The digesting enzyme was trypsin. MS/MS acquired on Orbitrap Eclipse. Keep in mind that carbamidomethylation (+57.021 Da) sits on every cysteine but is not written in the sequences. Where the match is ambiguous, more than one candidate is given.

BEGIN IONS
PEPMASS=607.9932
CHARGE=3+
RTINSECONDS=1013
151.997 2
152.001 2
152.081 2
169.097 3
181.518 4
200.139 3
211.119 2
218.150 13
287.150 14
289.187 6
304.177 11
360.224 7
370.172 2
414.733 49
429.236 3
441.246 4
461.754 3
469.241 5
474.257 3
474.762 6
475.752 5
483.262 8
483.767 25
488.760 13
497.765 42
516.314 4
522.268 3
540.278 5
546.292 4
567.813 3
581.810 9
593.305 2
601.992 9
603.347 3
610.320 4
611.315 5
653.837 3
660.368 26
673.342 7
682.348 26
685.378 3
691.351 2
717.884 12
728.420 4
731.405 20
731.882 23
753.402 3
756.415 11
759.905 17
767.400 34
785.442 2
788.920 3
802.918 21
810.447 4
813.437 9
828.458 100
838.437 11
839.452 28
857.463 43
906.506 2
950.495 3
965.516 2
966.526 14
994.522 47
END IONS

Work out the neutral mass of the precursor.
With 1.00728 as the proton mass, (m/z − 1.00728) × 3 = 1820.958 Da.

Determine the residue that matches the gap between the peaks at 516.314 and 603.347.
Between the peaks lies a gap of 87.033, matching serine (S), for which the residue mass is 87.032.

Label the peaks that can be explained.
169.10: int PA | 200.14: y2-H2O | 218.15: y2 | 287.15: b2-NH3 | 289.19: y3 | 304.18: b2 | 360.22: y4 | 370.17: int PAGSG | 414.73: y10 2+ | 429.24: b9 2+ | 469.24: int PAGSGV | 474.26: y11-H2O 2+ | 483.26: y11 2+ | 488.76: b10-H2O 2+ | 497.77: b10 2+ | 516.31: y6 | 546.29: b11 2+ | 581.81: b12 2+ | 601.99: precursor-H2O 3+ | 603.35: y7 | 610.32: b13 2+ | 653.84: b14 2+ | 660.37: y8 | 673.34: b15-H2O 2+ | 682.35: b15 2+ | 685.38: b7 | 728.42: a8 | 731.41: y9 | 731.88: b16 2+ | 756.42: b8 | 759.91: y18 2+ | 767.40: b17 2+ | 802.92: b18 2+ | 810.45: y10-H2O | 828.46: y10 | 838.44: b19 2+ | 839.45: b9-H2O | 857.46: b9 | 965.52: y11 | 966.53: a10 | 994.52: b10

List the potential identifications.
#1 FRPIGGGATHPAGSGVAAAK, firm, 99%